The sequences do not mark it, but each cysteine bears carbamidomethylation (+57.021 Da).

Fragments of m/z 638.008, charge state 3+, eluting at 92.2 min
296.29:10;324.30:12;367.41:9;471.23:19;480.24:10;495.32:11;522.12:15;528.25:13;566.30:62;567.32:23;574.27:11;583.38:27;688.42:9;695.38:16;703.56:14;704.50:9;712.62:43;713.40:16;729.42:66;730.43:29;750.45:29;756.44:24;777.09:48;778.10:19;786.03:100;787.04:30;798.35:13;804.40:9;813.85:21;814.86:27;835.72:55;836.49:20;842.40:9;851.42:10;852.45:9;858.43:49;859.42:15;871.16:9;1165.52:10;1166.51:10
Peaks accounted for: 367.41 = y_3 +VIK[Label:13C(6)15N(2)], 495.32 = y_4 +Q, 566.30 = y_5 +A, 729.42 = y_6 +Y, 858.43 = y_7 +E, 522.12 = y_9++ +GQ, 712.62 = y_12++ +K[Label:13C(6)15N(2)]ED, 786.03 = y_13++ +F, 835.72 = y_14++ +V, 528.25 = b_9++, 703.56 = y_12-H2O++, 777.09 = y_13-H2O++, 324.30 = b_3-H2O, 471.23 = b_4-H2O, 851.42 = b_7-H2O, 1165.52 = b_10-H2O, 583.38 = b_10-H2O++, 813.85 = b_14-H2O++, 567.32 = y_5 13C, 730.43 = y_6 13C, 859.42 = y_7 13C
Possible identities: {"ELVFK[Label:13C(6)15N(2)]EDGQEYAQVIK[Label:13C(6)15N(2)]": "very high"}
Formula: C74[13C]12H134N16[15N]4O28
Explained intensity: 69%
Backbone bonds with an ion: 9 of 15
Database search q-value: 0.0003
Measured neutral mass: 1911.002 Da

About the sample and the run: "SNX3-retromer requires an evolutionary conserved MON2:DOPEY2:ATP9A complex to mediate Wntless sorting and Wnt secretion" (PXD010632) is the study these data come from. The origin of the sample is Homo sapiens. The sample: strain: RPE-1; material: cell lysate; extract: GFP nanotrap immunoprecipitation; silac channels: GFP (light), GFP-SNX3 (medium), GFP-SNX12 (heavy). Peptides were generated by digestion with trypsin. Peptides were fragmented with CID and the spectra were recorded on LTQ Orbitrap Velos. Fragment masses are of low resolution, good to about 0.5 m/z.